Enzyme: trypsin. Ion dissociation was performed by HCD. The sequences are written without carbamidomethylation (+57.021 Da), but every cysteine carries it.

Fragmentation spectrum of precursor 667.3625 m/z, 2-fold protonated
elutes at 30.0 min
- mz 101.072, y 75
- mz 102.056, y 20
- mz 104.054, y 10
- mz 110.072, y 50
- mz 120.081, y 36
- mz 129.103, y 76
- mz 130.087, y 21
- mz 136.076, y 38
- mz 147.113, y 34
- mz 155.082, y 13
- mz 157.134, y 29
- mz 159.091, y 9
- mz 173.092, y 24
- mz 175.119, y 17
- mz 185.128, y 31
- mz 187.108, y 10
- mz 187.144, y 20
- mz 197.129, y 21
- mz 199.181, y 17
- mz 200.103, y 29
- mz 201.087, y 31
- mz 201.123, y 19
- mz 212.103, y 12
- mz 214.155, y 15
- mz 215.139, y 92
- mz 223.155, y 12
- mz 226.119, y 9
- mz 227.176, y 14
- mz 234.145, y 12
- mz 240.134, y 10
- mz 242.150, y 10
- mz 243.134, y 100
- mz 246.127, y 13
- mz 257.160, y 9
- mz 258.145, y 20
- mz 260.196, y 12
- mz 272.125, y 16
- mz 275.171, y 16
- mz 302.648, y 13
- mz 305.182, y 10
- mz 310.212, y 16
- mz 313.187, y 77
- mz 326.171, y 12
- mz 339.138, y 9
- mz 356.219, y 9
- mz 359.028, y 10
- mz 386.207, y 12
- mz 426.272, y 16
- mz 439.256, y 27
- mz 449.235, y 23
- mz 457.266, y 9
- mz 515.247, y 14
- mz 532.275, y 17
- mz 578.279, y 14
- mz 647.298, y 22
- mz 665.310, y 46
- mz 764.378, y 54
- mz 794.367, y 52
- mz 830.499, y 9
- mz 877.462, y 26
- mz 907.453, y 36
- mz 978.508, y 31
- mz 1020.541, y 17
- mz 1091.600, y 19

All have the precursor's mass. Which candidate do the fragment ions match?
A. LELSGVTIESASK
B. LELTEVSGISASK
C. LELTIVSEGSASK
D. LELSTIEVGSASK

The answer is C, LELTIVSEGSASK.

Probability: 0.99
Assignments:
102.056 → imm(E)
129.103 → y1-H2O
130.087 → y1-NH3
147.113 → y1
215.139 → a2
234.145 → y2
243.134 → b2
305.182 → y3
356.219 → b3
439.256 → b4-H2O
449.235 → y5
457.266 → b4
578.279 → y6
647.298 → y7-H2O
665.310 → y7
764.378 → y8
877.462 → y9
978.508 → y10
1091.600 → y11